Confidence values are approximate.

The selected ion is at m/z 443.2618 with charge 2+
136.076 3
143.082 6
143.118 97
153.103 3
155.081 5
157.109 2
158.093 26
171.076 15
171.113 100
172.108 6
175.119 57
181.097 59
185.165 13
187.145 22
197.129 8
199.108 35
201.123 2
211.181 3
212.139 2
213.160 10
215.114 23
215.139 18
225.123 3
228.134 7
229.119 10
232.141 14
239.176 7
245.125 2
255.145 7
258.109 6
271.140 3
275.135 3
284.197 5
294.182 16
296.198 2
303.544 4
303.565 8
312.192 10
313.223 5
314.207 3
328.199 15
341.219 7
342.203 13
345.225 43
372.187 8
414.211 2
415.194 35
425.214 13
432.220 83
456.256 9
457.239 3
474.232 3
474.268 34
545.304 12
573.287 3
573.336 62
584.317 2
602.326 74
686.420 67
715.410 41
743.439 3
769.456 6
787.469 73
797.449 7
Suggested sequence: [Carbamidomethyl]-IIGADALR - 0.90
Mods: carbamidomethylation on the N-terminus
Chemical formula: C38H68N12O12
Calculated mass: 884.5080 Da
Precursor mass error: +1.2 ppm
Cleavages seen: 5 of 7
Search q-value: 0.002
Assignments:
a1+: 143.118
y1-H2O+: 157.109
y1-NH3+: 158.093
b1+: 171.113
y1+: 175.119
internal ADA: 258.109
b2+: 284.197
a3+: 313.223
b3+: 341.219
y4-H2O+: 456.256
y4-NH3+: 457.239
y4+: 474.268
y5+: 545.304
y6-H2O+: 584.317
y6+: 602.326
y7+: 715.410

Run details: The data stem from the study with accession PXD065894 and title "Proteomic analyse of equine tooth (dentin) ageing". Source organism: Equus caballus. Experimental condition: material: dentin. Digestion was done with trypsin. The instrument in this experiment was Q Exactive HF.